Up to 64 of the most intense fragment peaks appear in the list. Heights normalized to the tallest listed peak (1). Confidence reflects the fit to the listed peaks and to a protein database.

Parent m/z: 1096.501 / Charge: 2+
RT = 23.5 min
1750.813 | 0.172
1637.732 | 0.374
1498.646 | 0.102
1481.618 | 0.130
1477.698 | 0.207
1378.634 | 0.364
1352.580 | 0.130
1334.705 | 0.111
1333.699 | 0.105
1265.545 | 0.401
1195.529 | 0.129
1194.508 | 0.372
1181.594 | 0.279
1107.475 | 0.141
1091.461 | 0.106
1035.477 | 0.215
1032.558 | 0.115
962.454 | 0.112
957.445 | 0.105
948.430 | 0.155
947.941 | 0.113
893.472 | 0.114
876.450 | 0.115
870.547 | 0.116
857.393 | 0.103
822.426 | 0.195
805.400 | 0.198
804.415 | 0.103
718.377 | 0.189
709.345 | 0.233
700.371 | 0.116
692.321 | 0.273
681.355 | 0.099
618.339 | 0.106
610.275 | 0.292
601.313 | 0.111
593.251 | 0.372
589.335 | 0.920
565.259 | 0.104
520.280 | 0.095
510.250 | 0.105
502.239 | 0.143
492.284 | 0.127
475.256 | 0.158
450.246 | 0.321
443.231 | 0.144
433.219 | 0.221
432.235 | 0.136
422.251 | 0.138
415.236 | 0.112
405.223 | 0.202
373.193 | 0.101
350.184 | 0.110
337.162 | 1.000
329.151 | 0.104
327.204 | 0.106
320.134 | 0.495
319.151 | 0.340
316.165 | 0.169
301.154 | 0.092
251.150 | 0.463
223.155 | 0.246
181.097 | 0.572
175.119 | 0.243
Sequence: QAHLC(cam)VLASNC(cam)DEPM(cam)YVK
Confidence: 40%
Neutral mass: 2190.987 Da
Interpreted peaks: {"b(3)-H2O": 319.151, "b(3)-NH3": 320.134, "b(3)": 337.162, "int(LC(cam)V)": 373.193, "a(4)": 422.251, "b(4)-H2O": 432.235, "b(4)-NH3": 433.219, "b(4)": 450.246, "int(HLC(cam)V)": 510.250, "b(5)-NH3": 593.251, "b(5)": 610.275, "b(6)-NH3": 692.321, "b(6)": 709.345, "b(7)-H2O": 804.415, "b(7)-NH3": 805.400, "b(7)": 822.426, "b(8)-NH3": 876.450, "b(8)": 893.472, "y(9)-H2O": 1194.508, "b(12)-NH3": 1352.580, "b(13)-NH3": 1481.618, "b(13)": 1498.646}

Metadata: Species sampled: Homo sapiens. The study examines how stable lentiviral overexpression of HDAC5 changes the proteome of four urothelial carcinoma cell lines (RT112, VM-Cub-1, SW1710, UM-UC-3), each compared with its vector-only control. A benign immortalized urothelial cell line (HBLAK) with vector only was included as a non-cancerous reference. Sample details: strain: UM-UC-3; material: cultured cells; genotype: empty vector control; health: urothelial carcinoma; medium: DMEM GlutaMAX with 10% fetal calf serum. Digest: trypsin. How were the spectra acquired? On Q Exactive, using HCD.